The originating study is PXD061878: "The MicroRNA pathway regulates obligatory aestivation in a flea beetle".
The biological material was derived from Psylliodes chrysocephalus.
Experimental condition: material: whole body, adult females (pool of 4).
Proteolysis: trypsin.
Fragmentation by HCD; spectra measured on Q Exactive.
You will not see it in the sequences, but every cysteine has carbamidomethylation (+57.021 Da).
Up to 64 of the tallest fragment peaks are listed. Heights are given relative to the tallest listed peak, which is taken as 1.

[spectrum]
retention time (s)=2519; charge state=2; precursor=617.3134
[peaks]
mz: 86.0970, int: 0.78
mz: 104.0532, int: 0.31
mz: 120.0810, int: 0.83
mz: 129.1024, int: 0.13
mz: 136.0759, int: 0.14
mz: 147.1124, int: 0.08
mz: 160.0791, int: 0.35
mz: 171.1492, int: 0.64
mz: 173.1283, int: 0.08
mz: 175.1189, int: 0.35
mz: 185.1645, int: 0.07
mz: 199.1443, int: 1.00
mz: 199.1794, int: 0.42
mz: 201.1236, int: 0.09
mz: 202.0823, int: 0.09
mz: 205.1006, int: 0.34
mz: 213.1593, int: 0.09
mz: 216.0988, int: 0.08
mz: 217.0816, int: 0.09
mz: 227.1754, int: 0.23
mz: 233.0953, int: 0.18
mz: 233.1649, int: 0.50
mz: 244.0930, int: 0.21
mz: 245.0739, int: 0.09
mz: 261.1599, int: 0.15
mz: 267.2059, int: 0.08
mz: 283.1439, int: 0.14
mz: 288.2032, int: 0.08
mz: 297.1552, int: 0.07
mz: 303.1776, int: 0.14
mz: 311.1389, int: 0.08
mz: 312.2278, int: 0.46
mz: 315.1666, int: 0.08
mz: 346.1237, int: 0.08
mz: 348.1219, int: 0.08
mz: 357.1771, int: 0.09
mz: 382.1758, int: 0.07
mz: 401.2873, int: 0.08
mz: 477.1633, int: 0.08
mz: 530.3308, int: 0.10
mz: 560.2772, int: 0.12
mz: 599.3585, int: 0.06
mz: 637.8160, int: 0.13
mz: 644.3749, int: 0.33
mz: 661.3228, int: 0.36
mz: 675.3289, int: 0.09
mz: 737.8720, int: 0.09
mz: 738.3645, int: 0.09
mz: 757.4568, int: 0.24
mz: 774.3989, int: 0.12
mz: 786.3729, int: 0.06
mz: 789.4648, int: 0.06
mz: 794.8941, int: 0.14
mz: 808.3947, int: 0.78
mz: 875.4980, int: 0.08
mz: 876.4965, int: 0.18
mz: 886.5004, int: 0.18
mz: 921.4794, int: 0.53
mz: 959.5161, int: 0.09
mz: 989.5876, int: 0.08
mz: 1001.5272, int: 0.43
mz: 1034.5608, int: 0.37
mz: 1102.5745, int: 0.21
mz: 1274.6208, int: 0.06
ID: MTDEINEIIR
Assignment confidence: 99%
Theoretical neutral mass: 1232.6071 Da | Intensity explained: 28% | Backbone bonds with an ion: 9 of 9 | Protein match: Vinculin (PSYICH_LOCUS3225, A0A9P0G8R2) | Protein's organism: Psylliodes chrysocephalus | Precursor neutral mass: 1232.612 Da
Fragment ions:
- 175.1189: y1 +R
- 288.2032: y2 +I
- 401.2873: y3 +I
- 530.3308: y4 +E
- 644.3749: y5 +N
- 757.4568: y6 +I
- 886.5004: y7 +E
- 1001.5272: y8 +D
- 1102.5745: y9 +T
- 233.0953: b2 +MT
- 348.1219: b3 +D
- 477.1633: b4 +E
- 205.1006: a2
- 346.1237: int. TDE
- 357.1771: int. EIN
- 86.0970: imm(L/I)
- 104.0532: imm(M)
Likely interfering peptide: VVILFTQEQR, charge 2, m/z 616.85; its peaks: b2 199.1443, y2 303.1776, b3 312.2278, y4 560.2772, y5 661.3228, y6 808.3947, y7 921.4794, y8 1034.5608